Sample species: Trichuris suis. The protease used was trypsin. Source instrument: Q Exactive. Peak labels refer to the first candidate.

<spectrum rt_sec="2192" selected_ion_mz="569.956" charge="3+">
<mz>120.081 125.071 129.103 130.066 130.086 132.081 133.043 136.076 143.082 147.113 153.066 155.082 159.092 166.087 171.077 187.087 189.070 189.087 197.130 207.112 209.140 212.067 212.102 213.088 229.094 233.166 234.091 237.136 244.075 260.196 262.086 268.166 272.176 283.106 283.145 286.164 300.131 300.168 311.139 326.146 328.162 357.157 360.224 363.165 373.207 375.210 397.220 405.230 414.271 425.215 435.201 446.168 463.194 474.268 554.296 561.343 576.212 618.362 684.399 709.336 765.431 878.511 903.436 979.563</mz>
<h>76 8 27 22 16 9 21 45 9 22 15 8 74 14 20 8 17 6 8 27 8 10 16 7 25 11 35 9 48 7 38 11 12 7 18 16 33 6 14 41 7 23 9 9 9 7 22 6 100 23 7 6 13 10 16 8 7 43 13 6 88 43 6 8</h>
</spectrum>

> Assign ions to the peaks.
120.081 is immonium F, 129.103 is y_1-H2O, 130.086 is y_1-NH3, 136.076 is immonium Y, 147.113 is y_1, 159.092 is immonium W, 212.067 is b_2-NH3, 229.094 is b_2, 283.106 is b_3-NH3, 286.164 is y_5++, 300.131 is b_3, 326.146 is int. PNN, 328.162 is int. NNV, 360.224 is y_3, 425.215 is int. PNNV, 435.201 is a_4, 446.168 is b_4-NH3, 463.194 is b_4, 474.268 is y_4, 554.296 is y_5-NH3, 684.399 is y_6, 709.336 is b_6

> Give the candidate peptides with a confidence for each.
1) NNAYFVEWIPNNVK, secure
Apparently also in the isolation window: C[Carbamidomethyl]TIFGFPGLK/2 at m/z 570.30, with 260.196 is y_2, 262.086 is b_2, 414.271 is y_4, 561.343 is y_5, 618.362 is y_6, 765.431 is y_7, 878.511 is y_8, 979.563 is y_9